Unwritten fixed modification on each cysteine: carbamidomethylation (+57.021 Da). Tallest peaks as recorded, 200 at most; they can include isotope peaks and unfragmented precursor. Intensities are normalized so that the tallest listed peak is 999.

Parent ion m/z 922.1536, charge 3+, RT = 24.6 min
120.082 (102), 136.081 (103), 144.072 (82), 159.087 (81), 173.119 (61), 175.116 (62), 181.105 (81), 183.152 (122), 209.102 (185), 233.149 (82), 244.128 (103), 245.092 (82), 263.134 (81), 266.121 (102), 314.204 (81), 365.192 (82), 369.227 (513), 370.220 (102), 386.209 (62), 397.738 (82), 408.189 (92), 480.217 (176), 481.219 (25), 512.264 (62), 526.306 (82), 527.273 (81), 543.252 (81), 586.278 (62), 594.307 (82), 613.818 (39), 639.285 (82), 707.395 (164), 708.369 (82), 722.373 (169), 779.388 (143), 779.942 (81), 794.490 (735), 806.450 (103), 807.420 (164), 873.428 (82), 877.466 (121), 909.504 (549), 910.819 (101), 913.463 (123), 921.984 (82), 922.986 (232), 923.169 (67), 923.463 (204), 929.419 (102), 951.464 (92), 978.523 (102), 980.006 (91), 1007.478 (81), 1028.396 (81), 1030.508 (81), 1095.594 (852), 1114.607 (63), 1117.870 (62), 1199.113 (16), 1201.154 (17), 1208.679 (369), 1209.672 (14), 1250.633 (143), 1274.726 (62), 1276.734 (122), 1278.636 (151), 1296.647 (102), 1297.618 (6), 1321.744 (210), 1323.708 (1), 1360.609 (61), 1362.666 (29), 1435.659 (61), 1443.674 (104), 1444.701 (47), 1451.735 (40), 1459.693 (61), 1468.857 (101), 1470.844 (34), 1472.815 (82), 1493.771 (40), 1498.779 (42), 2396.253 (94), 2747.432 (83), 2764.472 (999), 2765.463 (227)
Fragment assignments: 175.116 = y_1 +R, 369.227 = y_3 +PP, 794.490 = y_7, 909.504 = y_8 +D, 1095.594 = y_9 +W, 1208.679 = y_10 +L, 1321.744 = y_11 +L, 1468.857 = y_12 +F, 980.006 = y_17++, 209.102 = b_2 +AH, 266.121 = b_3 +G, 365.192 = b_4 +V, 480.217 = b_5 +D, 707.395 = b_7 +KV, 806.450 = b_8 +V, 1296.647 = b_13, 1443.674 = b_14 +F, 2396.253 = b_22, 1278.636 = b_13-H2O, 181.105 = a_2, 244.128 = internal-DK, 120.082 = imm(F), 481.219 = b_5 iso1, 1209.672 = y_10 iso1
Proposed sequence: AHGVDKVVACTSAFLLWDPTKVPPR
Match confidence: confident, 99%
Other contenders: none
PTMs: only the fixed ones
Precursor mass error: -5.1 ppm
Protein match: Flavin reductase (NADPH) (BLVRB, P30043)
Protein positions: 100-124
Precursor neutral mass: 2763.439 Da
Residues whose order the peaks leave open: A1-H2, K6-V7, A9-A13, P19-V22

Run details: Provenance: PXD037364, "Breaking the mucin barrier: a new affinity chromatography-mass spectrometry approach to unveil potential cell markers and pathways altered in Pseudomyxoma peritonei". Species in the dataset: Homo sapiens and Trypanosoma cruzi cruzi. Digestion enzyme: trypsin. Recorded on TripleTOF 6600.